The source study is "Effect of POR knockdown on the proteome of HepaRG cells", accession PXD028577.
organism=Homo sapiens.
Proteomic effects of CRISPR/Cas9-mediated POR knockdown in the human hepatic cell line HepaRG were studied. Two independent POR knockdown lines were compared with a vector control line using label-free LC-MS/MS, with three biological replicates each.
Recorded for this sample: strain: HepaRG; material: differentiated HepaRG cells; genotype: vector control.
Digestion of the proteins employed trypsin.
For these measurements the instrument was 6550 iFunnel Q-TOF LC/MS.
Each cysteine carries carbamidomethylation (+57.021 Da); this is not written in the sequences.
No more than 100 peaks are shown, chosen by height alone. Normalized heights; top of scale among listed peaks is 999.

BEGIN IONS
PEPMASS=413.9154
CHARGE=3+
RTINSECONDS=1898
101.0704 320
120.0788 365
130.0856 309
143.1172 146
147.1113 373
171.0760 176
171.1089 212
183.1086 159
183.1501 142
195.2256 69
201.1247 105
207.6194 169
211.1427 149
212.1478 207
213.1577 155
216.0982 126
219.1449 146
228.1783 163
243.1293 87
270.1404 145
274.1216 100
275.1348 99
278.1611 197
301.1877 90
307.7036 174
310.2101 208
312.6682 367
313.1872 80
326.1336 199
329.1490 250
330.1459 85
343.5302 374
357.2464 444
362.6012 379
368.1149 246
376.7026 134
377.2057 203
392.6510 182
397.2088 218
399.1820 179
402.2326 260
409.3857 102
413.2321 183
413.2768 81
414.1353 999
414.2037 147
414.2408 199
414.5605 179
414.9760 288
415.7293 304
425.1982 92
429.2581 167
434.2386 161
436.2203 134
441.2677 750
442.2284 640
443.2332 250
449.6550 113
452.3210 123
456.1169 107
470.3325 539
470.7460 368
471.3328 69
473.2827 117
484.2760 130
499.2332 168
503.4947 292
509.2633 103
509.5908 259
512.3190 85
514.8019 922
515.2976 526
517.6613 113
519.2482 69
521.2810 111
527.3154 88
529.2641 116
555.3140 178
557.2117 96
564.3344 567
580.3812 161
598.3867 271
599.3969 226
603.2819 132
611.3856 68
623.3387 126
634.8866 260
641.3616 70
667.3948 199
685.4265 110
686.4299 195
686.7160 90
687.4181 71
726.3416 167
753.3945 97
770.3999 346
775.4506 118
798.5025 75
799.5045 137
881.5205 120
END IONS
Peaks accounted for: 147.1113 y(1) +K, 357.2464 y(3) +PI, 470.3325 y(4) +L, 598.3867 y(5) +Q, 685.4265 y(6) +S, 798.5025 y(7) +L, 329.1490 b(3) +AQE, 442.2284 b(4) +I, 555.3140 b(5) +L, 770.3999 b(7) +SQ, 130.0856 y(1)-17, 452.3210 y(4)-18, 425.1982 b(4)-17, 527.3154 a(5), 101.0704 imm. Q, 443.2332 b(4) iso1, 471.3328 y(4) iso1
Peptide matches:
  AQEILSQLPIK (0.99)
Modifications: none
Chemical formula: C56H98N14O17
Monoisotopic mass: 1238.7234 Da
Bonds covered: 7 of 10
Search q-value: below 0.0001
Source protein: Glutaredoxin-1 (GLRX, P35754)
Protein positions: 29-39
Organism: Homo sapiens